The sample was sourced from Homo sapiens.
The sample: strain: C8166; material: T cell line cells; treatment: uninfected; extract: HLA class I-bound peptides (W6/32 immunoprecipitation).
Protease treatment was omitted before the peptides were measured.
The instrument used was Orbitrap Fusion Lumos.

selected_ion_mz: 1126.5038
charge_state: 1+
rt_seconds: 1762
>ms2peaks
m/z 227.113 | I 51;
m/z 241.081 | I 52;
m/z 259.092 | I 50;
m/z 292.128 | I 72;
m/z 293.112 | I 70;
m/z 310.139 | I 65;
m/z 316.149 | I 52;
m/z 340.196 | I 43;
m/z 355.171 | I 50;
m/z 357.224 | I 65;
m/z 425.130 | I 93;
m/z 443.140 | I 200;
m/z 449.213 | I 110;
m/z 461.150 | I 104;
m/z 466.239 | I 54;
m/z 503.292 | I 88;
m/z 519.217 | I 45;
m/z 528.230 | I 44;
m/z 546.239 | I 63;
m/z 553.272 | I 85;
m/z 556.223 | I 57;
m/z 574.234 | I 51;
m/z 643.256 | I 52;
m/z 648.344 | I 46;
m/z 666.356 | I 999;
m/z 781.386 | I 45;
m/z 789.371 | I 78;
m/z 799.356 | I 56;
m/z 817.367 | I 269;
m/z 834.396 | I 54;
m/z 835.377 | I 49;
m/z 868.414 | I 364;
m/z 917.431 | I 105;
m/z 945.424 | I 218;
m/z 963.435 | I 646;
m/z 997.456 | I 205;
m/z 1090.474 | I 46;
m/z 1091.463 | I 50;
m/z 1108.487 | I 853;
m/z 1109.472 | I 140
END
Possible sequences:
1) EESDLSRQY [firm]
Modified residues: none
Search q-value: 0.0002
Source protein: General transcription factor 3C polypeptide 1 (GTF3C1, Q12789)
Protein positions: 435-443
Species: Homo sapiens
Observed mass: 1125.497 Da
Residues the ladder does not order: none
Identified fragments: {"259.092": "b2", "292.128": "y2-H2O", "310.139": "y2", "316.149": "internal SDL", "357.224": "internal LSR", "443.140": "b4-H2O", "461.150": "b4", "466.239": "y3", "546.239": "a5", "553.272": "y4", "556.223": "b5-H2O", "574.234": "b5", "643.256": "b6-H2O", "648.344": "y5-H2O", "666.356": "y5", "781.386": "y6", "789.371": "a7", "799.356": "b7-H2O", "817.367": "b7", "868.414": "y7", "917.431": "a8", "945.424": "b8", "997.456": "y8", "1108.487": "prec-H2O", "1109.472": "prec-NH3"}